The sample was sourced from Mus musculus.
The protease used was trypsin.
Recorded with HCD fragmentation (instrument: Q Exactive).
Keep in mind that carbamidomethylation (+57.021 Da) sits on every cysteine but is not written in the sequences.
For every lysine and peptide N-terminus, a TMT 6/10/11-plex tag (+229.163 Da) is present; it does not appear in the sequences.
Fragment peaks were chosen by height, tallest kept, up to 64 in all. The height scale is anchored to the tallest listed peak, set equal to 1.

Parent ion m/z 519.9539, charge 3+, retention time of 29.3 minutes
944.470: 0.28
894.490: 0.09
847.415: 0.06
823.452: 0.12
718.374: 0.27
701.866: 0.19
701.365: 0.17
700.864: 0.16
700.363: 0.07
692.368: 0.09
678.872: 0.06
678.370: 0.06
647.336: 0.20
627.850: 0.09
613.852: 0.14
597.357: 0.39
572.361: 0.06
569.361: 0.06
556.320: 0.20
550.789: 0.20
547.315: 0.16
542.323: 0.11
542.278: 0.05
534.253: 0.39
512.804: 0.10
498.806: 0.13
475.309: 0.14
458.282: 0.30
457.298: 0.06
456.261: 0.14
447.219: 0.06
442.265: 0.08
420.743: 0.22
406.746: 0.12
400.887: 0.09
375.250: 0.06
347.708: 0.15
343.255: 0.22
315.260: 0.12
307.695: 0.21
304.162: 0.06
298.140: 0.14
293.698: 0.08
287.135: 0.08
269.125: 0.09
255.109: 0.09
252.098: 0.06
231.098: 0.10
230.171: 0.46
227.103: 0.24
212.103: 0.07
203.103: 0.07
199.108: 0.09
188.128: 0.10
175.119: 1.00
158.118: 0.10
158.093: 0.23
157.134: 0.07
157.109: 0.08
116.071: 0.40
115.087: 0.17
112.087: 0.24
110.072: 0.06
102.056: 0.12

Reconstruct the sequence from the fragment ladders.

In neutral form, the 3+ precursor at m/z 519.9539 has a mass of 1556.840 Da.

Here is the y series, read from the C-terminus and starting from water plus a proton (19.018):
y1 175.119: +156.101 = R
y2 304.162: +129.043 = E
y3 447.219: +143.057 = E(+14.02)
y4 534.253: +87.034 = S
y5 647.336: +113.083 = L/I
y6 718.374: +71.038 = A
y7 847.415: +129.041 = E
y8 944.470: +97.055 = P
Difference between MH+ and the last y ion: 613.38 = a gap, left open

Series: b; read from: N-terminus; start: a proton (1.007):
b1 343.255: +342.248 = L/I with the terminal +229.16
b2 458.282: +115.027 = D

The complement of y 944.470 lies 156.10 from b 458.282: R

The matching peptide is IDRPEAISE(me)ER; 1556.836 Da is its calculated mass. The mass differences alone cannot distinguish L from I.

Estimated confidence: 0.90
Explained peaks:
102.056,E immonium
112.087,R-NH3 immonium
157.109,y1-H2O+
158.093,y1-NH3+
175.119,y1+
199.108,PE-CO internal
203.103,SE(me)-CO internal
227.103,PE internal
230.171,intact tag
231.098,SE(me) internal
287.135,y2-NH3+
298.140,PEA internal
304.162,y2+
307.695,b3++
315.260,a1+
343.255,b1+
347.708,b4-NH3++
420.743,b5++
447.219,y3+
456.261,b6++
458.282,b2+
512.804,b7++
534.253,y4+
542.278,y9-NH3++
547.315,b8-H2O++
550.789,y9++
556.320,b8++
597.357,b3-NH3+
627.850,b9++
647.336,y5+
692.368,b10++
700.363,y6-H2O+
718.374,y6+
823.452,b5-NH3+
847.415,y7+
894.490,b6-NH3+
944.470,y8+